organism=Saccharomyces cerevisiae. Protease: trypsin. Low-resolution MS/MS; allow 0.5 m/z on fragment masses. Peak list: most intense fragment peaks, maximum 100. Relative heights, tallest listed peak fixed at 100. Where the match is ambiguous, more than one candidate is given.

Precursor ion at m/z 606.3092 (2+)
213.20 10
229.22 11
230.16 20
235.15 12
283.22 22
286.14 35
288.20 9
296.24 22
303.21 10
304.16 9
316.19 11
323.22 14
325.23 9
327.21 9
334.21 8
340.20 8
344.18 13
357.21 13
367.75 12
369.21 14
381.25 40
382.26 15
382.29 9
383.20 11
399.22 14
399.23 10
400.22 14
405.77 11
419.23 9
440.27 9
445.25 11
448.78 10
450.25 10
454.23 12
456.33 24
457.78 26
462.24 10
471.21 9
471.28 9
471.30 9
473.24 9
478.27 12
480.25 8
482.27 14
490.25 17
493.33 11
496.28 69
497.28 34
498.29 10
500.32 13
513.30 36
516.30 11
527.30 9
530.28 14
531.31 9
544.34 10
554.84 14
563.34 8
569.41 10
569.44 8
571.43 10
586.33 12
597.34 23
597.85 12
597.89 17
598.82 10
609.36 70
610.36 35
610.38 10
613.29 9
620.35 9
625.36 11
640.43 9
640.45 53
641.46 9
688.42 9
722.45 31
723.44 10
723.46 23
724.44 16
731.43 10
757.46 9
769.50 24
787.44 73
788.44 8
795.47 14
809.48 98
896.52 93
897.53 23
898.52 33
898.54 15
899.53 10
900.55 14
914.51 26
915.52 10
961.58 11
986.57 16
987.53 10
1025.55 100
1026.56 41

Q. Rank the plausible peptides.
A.
1. SVESSIIDFSK, confident, 99%

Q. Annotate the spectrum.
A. y9 (1025.55), y7 (809.48), y8 (896.52), y5 (609.36), y4 (496.28), y9+i (1026.56), y3 (381.25), y9²⁺ (513.30), y5+i (610.36), y6 (722.45), precursor-H2O²⁺ (597.34), y8+i (897.53), b5 (490.25), y4-H2O (478.27), b3 (316.19), y6+i (723.44), a3 (288.20)

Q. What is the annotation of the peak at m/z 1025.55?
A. mz=1025.55; ion=y9; description=the last 9 residues (ESSIIDFSK), charge 1+

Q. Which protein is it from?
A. Vacuole transporter chaperone complex subunit 5 (VTC5, P38966), residues 80 to 90.

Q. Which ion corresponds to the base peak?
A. m/z 1025.55 is identified as y9, representing the last 9 residues (ESSIIDFSK), charge 1+.

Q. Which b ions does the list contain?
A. b3 and b5.